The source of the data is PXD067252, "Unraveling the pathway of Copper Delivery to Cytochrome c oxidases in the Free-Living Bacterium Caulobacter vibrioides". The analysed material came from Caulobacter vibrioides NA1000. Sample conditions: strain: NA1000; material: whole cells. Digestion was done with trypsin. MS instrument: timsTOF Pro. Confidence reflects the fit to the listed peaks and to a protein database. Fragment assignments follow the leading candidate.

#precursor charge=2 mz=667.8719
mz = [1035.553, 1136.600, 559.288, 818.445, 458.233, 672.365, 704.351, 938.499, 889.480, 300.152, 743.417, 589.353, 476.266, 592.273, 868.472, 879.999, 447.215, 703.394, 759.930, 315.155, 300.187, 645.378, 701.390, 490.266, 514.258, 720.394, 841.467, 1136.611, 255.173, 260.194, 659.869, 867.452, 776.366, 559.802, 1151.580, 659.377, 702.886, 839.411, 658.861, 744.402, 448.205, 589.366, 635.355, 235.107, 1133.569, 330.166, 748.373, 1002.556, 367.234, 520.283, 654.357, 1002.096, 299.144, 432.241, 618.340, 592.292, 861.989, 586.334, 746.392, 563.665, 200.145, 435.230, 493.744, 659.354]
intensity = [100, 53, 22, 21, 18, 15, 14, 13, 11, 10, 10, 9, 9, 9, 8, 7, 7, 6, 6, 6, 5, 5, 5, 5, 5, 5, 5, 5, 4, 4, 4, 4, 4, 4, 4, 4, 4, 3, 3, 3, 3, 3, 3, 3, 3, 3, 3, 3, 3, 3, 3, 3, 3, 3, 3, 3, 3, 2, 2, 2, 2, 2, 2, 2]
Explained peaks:
| m/z | ion |
|---|---|
| 1035.553 | y9 |
| 1136.600 | y10 |
| 938.499 | y8 |
| 589.353 | y5 |
| 476.266 | y4 |
| 300.187 | b3 |
| 720.394 | y6 |
| 841.467 | b8-H2O |
| 260.194 | y2 |
| 867.452 | y7 |
| 559.802 | y10-H2O^2+ |
| 658.861 | p-H2O^2+ |
| 330.166 | internal-ISE |
| 618.340 | y11^2+ |
| 746.392 | b7 |
| 659.354 | p-NH3^2+ |
Peptide: VVTPAFMISELK, probability 0.99
PTMs: none | Molecular formula: C62H103N13O17S | Calculated monoisotopic mass: 1333.7316 Da | Precursor error: -1.7 ppm | Intensity explained: 44% | Backbone bonds with an ion: 9 of 11 | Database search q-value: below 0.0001 | Protein match: Flagellar biosynthetic protein FliP (fliP, Q45980) | Position in protein: 186-197 | Organism: Caulobacter vibrioides | Measured neutral mass: 1333.729 Da | Residues whose order the peaks leave open: S9-E10, L11-K12